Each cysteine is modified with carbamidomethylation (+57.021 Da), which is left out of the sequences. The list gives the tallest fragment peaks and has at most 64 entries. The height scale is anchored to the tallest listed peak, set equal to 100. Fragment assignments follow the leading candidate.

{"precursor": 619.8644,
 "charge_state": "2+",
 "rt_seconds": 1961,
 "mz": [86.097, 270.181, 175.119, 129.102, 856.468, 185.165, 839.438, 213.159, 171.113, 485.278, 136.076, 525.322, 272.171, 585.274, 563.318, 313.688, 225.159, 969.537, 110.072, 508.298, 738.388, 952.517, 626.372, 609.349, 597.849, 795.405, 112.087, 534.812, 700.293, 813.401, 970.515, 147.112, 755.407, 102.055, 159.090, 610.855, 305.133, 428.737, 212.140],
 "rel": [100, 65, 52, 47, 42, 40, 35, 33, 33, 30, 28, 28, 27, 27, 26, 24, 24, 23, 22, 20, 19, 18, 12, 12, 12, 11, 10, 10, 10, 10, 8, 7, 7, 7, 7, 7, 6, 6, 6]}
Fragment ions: 86.10 [Imm-L/I], 102.06 [Imm-E], 112.09 [Imm-R-NH3], 171.11 [b2], 175.12 [y1], 185.17 [int VL-CO], 213.16 [int VL], 270.18 [b3], 272.17 [y2], 313.69 [y5(2+)], 428.74 [y7(2+)], 485.28 [y8(2+)], 508.30 [y4-NH3], 525.32 [y4], 534.81 [y9(2+)], 563.32 [y10(2+)], 609.35 [y5-NH3], 610.86 [parent-H2O(2+)], 626.37 [y5], 738.39 [y6-NH3], 755.41 [y6], 839.44 [y7-NH3], 856.47 [y7], 952.52 [y8-NH3], 969.54 [y8]
Likeliest peptide: LGVLTETPRPR
Confidence: 99%
Could also be: n/a
Modified residues: none
Monoisotopic mass: 1237.7143 Da
Error: -0.0 ppm
Matched intensity: 75%
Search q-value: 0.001
From protein: Phosphoribosylaminoimidazole-succinocarboxamide synthase (purC, A0A1I7N3K6)
Residues: 236-246
Observed mass: 1237.714 Da

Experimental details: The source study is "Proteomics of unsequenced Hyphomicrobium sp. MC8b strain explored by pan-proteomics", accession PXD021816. The sample under study is from Hyphomicrobium sp. MC8b. Cell pellets lysed in LDS buffer with bead beating; short SDS-PAGE, single gel band in-gel trypsin digestion; nanoLC C18 90-min gradient on Q Exactive HF, Top20 data-dependent HCD, label-free quantification. Sample details: strain: MC8b; material: cells; medium: mineral minimal medium; time: exponential phase; genome: PRJEB40967. Cleaved with trypsin. Mass spectrometer: Q Exactive HF.